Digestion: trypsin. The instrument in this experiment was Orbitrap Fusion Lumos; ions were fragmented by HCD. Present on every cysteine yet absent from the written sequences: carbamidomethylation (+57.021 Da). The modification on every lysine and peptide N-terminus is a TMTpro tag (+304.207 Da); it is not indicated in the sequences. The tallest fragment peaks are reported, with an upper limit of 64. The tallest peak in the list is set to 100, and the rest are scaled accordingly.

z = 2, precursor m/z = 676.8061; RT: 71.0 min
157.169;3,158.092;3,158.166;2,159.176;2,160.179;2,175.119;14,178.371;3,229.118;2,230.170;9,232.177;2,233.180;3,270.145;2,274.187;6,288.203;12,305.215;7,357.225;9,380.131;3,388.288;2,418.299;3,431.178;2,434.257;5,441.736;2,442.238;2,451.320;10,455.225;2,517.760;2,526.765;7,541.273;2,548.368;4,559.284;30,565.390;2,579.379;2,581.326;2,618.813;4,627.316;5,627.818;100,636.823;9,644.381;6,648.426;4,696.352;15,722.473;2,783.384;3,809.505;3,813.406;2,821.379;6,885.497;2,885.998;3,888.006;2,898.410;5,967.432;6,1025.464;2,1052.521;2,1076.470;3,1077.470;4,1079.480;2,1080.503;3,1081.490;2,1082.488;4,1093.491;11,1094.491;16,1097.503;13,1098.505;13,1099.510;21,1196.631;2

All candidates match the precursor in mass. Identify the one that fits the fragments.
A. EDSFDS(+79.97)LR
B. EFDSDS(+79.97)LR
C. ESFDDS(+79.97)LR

Chosen: B (EFDSDS(+79.97)LR). b and y ion matches: 5 for A, 7 for B and 5 for C.

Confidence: confident, 99%
Annotated peaks: 627.818 [precursor-H3PO4++], 559.284 [y5-H3PO4], 696.352 [b3], 175.119 [y1], 288.203 [y2], 357.225 [y3-H3PO4], 305.215 [whole tag], 821.379 [y7-H3PO4], 967.432 [b6-H3PO4], 434.257 [b1], 898.410 [b5], 783.384 [b4], 158.092 [y1-NH3], 581.326 [b2]